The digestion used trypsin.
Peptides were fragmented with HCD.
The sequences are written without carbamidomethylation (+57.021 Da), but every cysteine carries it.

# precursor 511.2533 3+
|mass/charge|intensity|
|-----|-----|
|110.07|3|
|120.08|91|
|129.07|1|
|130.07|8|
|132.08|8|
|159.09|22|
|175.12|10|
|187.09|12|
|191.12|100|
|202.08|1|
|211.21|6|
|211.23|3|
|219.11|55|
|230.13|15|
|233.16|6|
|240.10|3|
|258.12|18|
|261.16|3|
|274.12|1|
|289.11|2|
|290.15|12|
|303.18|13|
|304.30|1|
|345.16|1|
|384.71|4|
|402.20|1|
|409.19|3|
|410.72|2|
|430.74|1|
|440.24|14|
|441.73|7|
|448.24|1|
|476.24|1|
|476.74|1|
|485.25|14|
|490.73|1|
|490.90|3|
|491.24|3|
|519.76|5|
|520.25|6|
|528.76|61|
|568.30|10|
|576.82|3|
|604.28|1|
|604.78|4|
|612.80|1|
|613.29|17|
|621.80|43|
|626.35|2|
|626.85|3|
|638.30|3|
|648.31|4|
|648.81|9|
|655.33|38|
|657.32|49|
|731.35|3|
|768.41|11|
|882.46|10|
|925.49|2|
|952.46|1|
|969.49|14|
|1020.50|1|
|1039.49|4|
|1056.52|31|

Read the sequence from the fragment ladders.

Precursor at m/z 511.2533 and 3+, hence neutral mass 1530.738 Da.

y ions in order from the C-terminus, measured from water plus a proton (19.018):
y1 175.12: +156.10 = R
y2 303.18: +128.06 = Q
y3 440.24: +137.06 = H
y4 568.30: +128.06 = Q
y5 655.33: +87.03 = S
y6 768.41: +113.08 = L/I
y7 882.46: +114.05 = N
y8 969.49: +87.03 = S
y9 1056.52: +87.03 = S
Interval from the last y ion to the full peptide (MH+): 475.23 = residues left unassigned

b ladder as read from the N-terminus, with a proton (1.007) as the base:
b2 219.11: +218.10 = a gap that fits A + F (order open)
b3 290.15: +71.04 = A

Joining the ladders at b 290.15 and y 1056.52: 186.08 = W

Combined: [gap 218.10]AWSSNLSQHQR. These steps give only the mass of each gap. Each L may be isoleucine.

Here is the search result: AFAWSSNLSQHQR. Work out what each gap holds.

AF accounts for the 218.10 gap (calc. 218.106).
The whole peptide comes to 1530.733 Da, against 1530.738 measured.

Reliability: near certain
Assigned peaks:
- a2, 191.12
- imm F, 120.08
- y9 2+, 528.76
- b2, 219.11
- y11 2+, 657.32
- y10 2+, 621.80
- y5, 655.33
- y9, 1056.52
- imm W, 159.09
- int AW, 258.12
- y10-NH3 2+, 613.29
- int AW-CO, 230.13
- y8, 969.49
- y3, 440.24
- y8 2+, 485.25
- y2, 303.18
- b3, 290.15
- y6, 768.41
- y4, 568.30
- y7, 882.46
- y1, 175.12
- y11-NH3 2+, 648.81
- y7 2+, 441.73
- y9-NH3 2+, 520.25
- y9-H2O 2+, 519.76
- y9-NH3, 1039.49
- y6 2+, 384.71
- y11-H2O 2+, 648.31
- imm H, 110.07
- y5-NH3, 638.30
- int SSN, 289.11
- y8-NH3, 952.46
- y10-H2O 2+, 612.80
- int SSNL, 402.20
- y8-NH3 2+, 476.74
- int WS, 274.12
- int SN, 202.08
- int AWS, 345.16